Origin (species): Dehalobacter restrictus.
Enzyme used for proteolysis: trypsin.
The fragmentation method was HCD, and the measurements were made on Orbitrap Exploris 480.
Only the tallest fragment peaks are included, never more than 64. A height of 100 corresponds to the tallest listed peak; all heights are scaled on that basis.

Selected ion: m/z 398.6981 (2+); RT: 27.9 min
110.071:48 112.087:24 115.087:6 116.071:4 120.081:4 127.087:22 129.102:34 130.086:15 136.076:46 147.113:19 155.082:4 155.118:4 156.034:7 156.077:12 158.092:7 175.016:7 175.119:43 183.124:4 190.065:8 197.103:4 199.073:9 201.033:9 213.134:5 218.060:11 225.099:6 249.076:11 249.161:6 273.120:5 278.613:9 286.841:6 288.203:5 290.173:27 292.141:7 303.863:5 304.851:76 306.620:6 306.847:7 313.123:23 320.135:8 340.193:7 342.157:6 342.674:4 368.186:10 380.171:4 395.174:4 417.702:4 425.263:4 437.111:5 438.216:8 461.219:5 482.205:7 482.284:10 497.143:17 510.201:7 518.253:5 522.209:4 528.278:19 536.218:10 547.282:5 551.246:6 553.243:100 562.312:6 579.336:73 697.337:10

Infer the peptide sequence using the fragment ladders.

A neutral mass of 795.382 Da follows from the precursor at m/z 398.6981 with charge 2+.

Stepping through the y ions from the C-terminus, beginning from water plus a proton (19.018):
y1 175.119: +156.101 = R
y2 288.203: +113.084 = L/I
y3 425.263: +137.060 = H
y4 482.284: +57.021 = G
y5 579.336: +97.052 = P
Between the last y ion and the whole peptide (MH+): 217.05 = a gap consistent with C(+57.02) + G

Reading, N- to C-terminus: [gap 217.05]PGHLR (unresolved stretches are given as masses). L stands for leucine or isoleucine, which have the same mass.

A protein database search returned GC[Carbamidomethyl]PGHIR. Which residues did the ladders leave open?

Gap 217.05 -> GC[Carbamidomethyl] (217.052)
The peptide's calculated mass is 795.381 Da.

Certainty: 98%
Matched peaks: 110.071 [imm H] | 112.087 [imm R-NH3] | 158.092 [y1-NH3] | 175.119 [y1] | 190.065 [a2] | 218.060 [b2] | 288.203 [y2] | 290.173 [y5^2] | 292.141 [internal PGH] | 425.263 [y3] | 482.284 [y4] | 562.312 [y5-NH3] | 579.336 [y5]